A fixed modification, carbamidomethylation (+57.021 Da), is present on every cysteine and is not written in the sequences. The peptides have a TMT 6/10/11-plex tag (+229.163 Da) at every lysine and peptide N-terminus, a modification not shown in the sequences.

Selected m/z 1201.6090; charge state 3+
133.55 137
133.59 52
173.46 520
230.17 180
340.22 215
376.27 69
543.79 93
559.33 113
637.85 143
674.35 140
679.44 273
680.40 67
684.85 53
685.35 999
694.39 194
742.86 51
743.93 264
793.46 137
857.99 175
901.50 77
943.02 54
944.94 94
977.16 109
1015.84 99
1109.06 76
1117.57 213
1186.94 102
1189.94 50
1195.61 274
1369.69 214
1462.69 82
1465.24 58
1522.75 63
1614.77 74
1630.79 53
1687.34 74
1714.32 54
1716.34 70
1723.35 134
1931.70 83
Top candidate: LTDDNKEIVVESTSEDGPEYEDFRK 0.99
Mods: only the fixed ones
Calculated monoisotopic mass: 3601.8244 Da
Mass error: -5.3 ppm
Explained intensity: 72%
Protein: Cofilin (CTHT_0006070, G0RYB2)
Location: 32-56
Protein's organism: Chaetomium thermophilum
Measured neutral mass: 3601.805 Da
Residues whose order the peaks leave open: T2-D3, N5-E7, T13-E15, G17-E19, Y20-D22, F23-R24
Fragment annotation: 230.17 = cleaved tag | 340.22 = y3²⁺ | 376.27 = y1 | 543.79 = y6²⁺ | 559.33 = b3 | 637.85 = b7²⁺ | 674.35 = b4 | 679.44 = y3 | 685.35 = y9²⁺ | 694.39 = b8²⁺ | 742.86 = y10²⁺ | 743.93 = b9²⁺ | 793.46 = b10²⁺ | 857.99 = b11²⁺ | 901.50 = b12²⁺ | 943.02 = b13-H2O²⁺ | 944.94 = y14²⁺ | 1109.06 = b16-NH3²⁺ | 1117.57 = b16²⁺ | 1195.61 = prec-H2O³⁺ | 1369.69 = y9 | 1462.69 = b22²⁺ | 1465.24 = y21²⁺ | 1522.75 = y22²⁺ | 1630.79 = y24²⁺

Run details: Sample organism: Thermochaetoides thermophila. Sample details: strain: CGMCC 3.17990; material: mycelium; medium: CCM medium; time: 3 days growth; temperature: 30, 50 and 55 °C mixed in one TMT set; fraction: 4. Proteolysis was carried out with trypsin. Acquired on Q Exactive Plus with HCD.